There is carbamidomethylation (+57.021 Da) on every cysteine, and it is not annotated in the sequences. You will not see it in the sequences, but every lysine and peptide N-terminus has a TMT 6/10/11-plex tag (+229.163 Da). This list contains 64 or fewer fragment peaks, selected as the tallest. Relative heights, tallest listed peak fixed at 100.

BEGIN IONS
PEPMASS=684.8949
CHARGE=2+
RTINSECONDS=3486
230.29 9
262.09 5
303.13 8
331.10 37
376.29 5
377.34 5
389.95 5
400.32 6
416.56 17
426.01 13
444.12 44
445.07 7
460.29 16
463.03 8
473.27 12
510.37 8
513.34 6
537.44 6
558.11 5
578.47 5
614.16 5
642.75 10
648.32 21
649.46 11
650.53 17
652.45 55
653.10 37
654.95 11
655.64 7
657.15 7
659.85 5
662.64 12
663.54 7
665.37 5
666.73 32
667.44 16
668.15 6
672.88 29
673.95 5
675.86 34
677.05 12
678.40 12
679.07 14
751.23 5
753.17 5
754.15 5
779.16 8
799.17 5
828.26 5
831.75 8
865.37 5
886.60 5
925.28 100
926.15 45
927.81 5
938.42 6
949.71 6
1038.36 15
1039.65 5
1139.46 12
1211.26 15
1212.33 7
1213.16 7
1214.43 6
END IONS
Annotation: y2 = 262.09; y3 = 389.95; y8 = 828.26; y9 = 925.28; y9++ = 463.03; y10 = 1038.36; b1 = 331.10; b2 = 444.12; b5 = 751.23; b6 = 865.37; b2-H2O = 426.01; a1 = 303.13; a3 = 513.34; parent-H2O++ = 675.86; b2 iso1 = 445.07; y9 iso1 = 926.15
Candidates, best first:
1. TLPPLNGGQSR 98%
PTMs: only the fixed ones
Error: +2.1 ppm
Intensity explained: 39%
Bonds covered: 7 of 10
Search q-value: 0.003
Measured neutral mass: 1367.775 Da

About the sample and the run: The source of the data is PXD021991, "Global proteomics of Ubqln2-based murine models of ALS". Species listed for the study: Homo sapiens and Mus musculus. The sample: material: hippocampus; tmt channels: Ubqln2 knockout and wild type littermates mixed; method: TMT10-plex SPS-MS3, Orbitrap Fusion; fraction: 10. Digestion was done with trypsin. Acquired with CID fragmentation. Fragment m/z values are accurate only to about 0.5.